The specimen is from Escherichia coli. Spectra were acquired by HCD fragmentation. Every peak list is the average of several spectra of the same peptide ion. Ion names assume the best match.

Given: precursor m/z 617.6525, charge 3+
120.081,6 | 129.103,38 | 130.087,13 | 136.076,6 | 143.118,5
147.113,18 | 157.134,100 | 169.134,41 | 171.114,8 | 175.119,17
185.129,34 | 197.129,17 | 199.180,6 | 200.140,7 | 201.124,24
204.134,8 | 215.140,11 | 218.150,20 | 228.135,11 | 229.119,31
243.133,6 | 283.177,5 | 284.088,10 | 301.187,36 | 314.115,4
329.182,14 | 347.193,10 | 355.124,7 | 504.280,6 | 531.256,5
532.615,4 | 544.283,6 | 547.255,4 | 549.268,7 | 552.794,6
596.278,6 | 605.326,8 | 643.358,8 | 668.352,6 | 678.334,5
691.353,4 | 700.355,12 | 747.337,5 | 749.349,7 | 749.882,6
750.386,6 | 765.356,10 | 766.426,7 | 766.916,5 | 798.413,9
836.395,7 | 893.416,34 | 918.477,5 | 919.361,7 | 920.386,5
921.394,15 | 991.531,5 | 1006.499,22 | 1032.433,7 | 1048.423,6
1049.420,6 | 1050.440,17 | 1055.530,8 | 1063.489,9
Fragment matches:
  147.113 y(1)
  204.134 y(2)
  301.187 y(3)
  918.477 y(8)
  1055.530 y(9)
  700.355 y(13)(2+)
  749.882 y(14)(2+)
  798.413 y(15)(2+)
  532.615 y(15)(3+)
  129.103 y(1)-H2O
  130.087 y(1)-NH3
  283.177 y(3)-H2O
  991.531 y(9)-CH4SO
  668.352 y(13)-CH4SO(2+)
  691.353 y(13)-H2O(2+)
  766.426 y(15)-CH4SO(2+)
  228.135 a(2)
  750.386 y(14)(2+)+i
  766.916 y(15)-CH4SO(2+)+i
Matches:
* (+27.99)-NIPVGSTVHNVEM(+15.99)KPGK	0.98
Modifications: formylation on the N-terminus and oxidation on M13; Formula: C79H131N23O26S; Monoisotopic mass: 1849.9356 Da; Matched intensity: 25%; Bonds covered: 8 of 16